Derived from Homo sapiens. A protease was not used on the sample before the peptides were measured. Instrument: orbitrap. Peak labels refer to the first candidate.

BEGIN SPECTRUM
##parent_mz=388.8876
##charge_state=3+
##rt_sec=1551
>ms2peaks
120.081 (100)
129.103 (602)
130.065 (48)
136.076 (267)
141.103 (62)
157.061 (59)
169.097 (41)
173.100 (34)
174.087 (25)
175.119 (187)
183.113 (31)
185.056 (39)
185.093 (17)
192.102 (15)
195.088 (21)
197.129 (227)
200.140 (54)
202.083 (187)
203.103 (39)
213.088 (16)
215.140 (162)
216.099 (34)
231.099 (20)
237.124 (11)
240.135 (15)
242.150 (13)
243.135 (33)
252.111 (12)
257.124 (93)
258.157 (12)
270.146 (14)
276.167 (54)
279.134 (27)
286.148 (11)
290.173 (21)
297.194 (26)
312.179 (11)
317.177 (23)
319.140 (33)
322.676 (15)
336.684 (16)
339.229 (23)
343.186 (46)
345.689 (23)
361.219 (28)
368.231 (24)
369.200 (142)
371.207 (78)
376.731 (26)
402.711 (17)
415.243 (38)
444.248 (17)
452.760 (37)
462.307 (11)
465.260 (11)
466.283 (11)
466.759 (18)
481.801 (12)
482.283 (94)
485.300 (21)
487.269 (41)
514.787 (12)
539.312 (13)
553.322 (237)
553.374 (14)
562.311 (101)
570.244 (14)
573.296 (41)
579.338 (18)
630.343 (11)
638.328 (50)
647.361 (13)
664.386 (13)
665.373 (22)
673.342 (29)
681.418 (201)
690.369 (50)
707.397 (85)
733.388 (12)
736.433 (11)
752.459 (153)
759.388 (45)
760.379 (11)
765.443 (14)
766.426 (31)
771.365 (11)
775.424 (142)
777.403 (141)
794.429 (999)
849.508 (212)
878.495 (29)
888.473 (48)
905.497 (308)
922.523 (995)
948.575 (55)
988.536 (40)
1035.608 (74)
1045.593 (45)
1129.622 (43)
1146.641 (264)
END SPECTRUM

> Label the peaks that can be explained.
- imm. F, 120.081
- y1, 175.119
- a2, 215.140
- SQ internal, 216.099
- b2, 243.135
- y2-H2O, 258.157
- y2, 276.167
- y4++, 290.173
- y5-NH3++, 345.689
- y3-NH3, 415.243
- y7-H2O++, 452.760
- y4-NH3, 562.311
- y4, 579.338
- y5-NH3, 690.369
- y5, 707.397
- b6, 733.388
- y6-NH3, 777.403
- y6, 794.429
- y7-NH3, 905.497
- y7, 922.523
- y8, 1035.608

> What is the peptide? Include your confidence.
EIKSQFRTR 99%

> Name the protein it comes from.
Dystrophia myotonica WD repeat-containing protein (DMWD, Q09019), residues 21 to 29.